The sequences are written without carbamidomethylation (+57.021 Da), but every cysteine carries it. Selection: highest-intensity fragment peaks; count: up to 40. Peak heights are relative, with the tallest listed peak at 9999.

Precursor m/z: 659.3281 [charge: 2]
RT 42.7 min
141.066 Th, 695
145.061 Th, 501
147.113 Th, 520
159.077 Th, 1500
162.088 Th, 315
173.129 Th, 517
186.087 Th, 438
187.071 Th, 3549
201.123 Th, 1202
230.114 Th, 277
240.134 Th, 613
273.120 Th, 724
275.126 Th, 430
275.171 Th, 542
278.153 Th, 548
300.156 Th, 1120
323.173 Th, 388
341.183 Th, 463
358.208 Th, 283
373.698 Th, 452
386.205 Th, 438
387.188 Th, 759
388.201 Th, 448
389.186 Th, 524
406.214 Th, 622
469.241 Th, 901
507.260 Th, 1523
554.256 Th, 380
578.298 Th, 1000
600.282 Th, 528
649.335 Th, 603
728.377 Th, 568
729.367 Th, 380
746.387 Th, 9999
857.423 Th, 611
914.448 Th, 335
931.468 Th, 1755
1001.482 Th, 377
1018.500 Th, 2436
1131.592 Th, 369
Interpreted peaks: 147.113 y1+; 278.153 y2+; 406.214 y3+; 507.260 y4+; 578.298 y5+; 649.335 y6+; 746.387 y7+; 373.698 y7++; 931.468 y9+; 1018.500 y10+; 1131.592 y11+; 187.071 b2+; 300.156 b3+; 387.188 b4+; 388.201 y3-H2O+; 389.186 y3-NH3+; 728.377 y7-H2O+; 729.367 y7-NH3+; 857.423 y8-NH3+; 914.448 y9-NH3+; 1001.482 y10-NH3+; 554.256 b6-H2O+; 159.077 a2+; 145.061 int(SG); 173.129 int(IS-CO); 186.087 int(GQ); 201.123 int(IS); 230.114 int(TQ); 240.134 int(PAA); 273.120 int(SGQ); 341.183 int(PAAT); 386.205 int(ISGQ); 469.241 int(PAATQ); 600.282 int(PAATQM)
Putative peptide: GEISGQPAATQMK
Estimated probability: 0.99
PTMs: none | Calculated monoisotopic mass: 1316.6395 Da | Mass error: +1.7 ppm | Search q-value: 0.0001 | Source protein: SCP-related protein (733073, Q152R4) | Residues: 47-59

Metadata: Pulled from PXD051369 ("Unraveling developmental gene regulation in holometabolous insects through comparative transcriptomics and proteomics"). Sample species: Bombyx mori. Sample details: material: whole animal; time: egg, freshly laid (white); stage: egg. Cleavage enzyme: trypsin. Precursors were fragmented using HCD; instrument: Orbitrap Exploris 480.